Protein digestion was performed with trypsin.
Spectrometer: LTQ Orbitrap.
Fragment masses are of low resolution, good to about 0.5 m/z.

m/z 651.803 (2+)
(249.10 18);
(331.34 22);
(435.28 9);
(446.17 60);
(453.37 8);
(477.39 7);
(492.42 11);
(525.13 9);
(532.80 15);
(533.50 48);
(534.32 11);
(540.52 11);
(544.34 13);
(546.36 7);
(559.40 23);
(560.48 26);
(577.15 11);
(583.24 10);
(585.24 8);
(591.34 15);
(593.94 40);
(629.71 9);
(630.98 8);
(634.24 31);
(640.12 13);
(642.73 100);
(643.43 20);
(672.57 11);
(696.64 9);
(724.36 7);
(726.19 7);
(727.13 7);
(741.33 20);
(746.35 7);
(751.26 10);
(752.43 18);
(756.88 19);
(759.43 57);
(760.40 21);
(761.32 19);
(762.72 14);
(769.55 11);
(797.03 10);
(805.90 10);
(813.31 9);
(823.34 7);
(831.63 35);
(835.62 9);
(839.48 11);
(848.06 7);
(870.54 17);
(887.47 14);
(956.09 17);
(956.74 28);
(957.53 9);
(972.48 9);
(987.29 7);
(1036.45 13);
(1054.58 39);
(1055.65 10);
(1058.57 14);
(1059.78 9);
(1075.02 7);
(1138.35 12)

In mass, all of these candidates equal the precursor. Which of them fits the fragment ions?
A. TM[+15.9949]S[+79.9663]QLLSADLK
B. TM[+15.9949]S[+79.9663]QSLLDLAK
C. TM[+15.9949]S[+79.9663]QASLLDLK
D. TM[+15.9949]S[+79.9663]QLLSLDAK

B = TM[+15.9949]S[+79.9663]QSLLDLAK. Counting the matched b and y ions gives 7 for A, 11 for B, 5 for C and 7 for D.

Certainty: almost certain
What each peak is: 249.10 [b2], 331.34 [y3], 446.17 [b4-H3PO4], 559.40 [y5], 642.73 [precursor-H2O(2+)], 672.57 [y6], 726.19 [b6-H2O], 759.43 [y7], 760.40 [y7 13C], 870.54 [y8-NH3], 887.47 [y8], 972.48 [b8], 1054.58 [y9], 1055.65 [y9 13C], 1058.57 [b10-H3PO4]